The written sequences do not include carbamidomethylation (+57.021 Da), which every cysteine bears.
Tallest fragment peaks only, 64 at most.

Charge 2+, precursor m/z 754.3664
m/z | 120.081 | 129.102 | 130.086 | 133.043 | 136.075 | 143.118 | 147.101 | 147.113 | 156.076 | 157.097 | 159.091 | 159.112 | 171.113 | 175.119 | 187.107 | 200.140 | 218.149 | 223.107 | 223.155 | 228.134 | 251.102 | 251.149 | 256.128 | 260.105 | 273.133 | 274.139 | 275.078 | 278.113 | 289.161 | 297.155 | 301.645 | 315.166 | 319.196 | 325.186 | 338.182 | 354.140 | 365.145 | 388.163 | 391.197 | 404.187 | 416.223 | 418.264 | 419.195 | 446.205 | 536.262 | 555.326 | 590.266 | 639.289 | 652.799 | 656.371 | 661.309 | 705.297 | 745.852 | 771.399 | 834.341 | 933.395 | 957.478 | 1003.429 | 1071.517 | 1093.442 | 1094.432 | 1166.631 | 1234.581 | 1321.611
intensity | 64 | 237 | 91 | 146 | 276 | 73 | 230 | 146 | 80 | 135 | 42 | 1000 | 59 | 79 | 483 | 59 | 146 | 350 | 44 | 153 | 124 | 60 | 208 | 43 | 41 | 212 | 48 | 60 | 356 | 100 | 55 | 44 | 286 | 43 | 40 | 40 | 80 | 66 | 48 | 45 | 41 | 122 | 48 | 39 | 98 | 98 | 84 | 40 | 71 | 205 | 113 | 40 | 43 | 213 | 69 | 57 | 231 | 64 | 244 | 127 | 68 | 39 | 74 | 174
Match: SVSYNWDTHVTAK
Match probability: 99%
Formula: C67H98N18O22
Error: +5.3 ppm
Cleavages seen: 11 of 12
Protein: Mucin-2 (Fcgbpl1, E9PVG8)
Measured neutral mass: 1506.718 Da
Interpreted peaks: 129.102 -> y1-H2O | 130.086 -> y1-NH3 | 136.075 -> imm Y | 147.113 -> y1 | 159.091 -> imm W | 159.112 -> a2 | 187.107 -> b2 | 200.140 -> y2-H2O | 218.149 -> y2 | 223.107 -> int(SY-CO) | 251.102 -> int(SY) | 256.128 -> b3-H2O | 274.139 -> b3 | 278.113 -> int(YN) | 319.196 -> y3 | 338.182 -> int(THV) | 354.140 -> int(DTH) | 365.145 -> int(SYN) | 418.264 -> y4 | 419.195 -> b4-H2O | 536.262 -> y9++ | 555.326 -> y5 | 652.799 -> y11-NH3++ | 656.371 -> y6 | 661.309 -> y11++ | 745.852 -> precursor-NH3++ | 771.399 -> y7 | 834.341 -> b7-H2O | 957.478 -> y8 | 1071.517 -> y9 | 1234.581 -> y10 | 1321.611 -> y11

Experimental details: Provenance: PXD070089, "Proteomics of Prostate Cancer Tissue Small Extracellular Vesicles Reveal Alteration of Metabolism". The specimen is from Mus musculus. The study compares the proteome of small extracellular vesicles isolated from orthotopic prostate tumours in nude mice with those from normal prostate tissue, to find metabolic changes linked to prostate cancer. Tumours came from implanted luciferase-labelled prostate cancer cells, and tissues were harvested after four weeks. The sample: material: prostate tissue small extracellular vesicles; extract: ultracentrifugation with iodixanol density cushion. Proteins were proteolysed with trypsin. The fragmentation method was HCD, and the measurements were made on Q Exactive HF.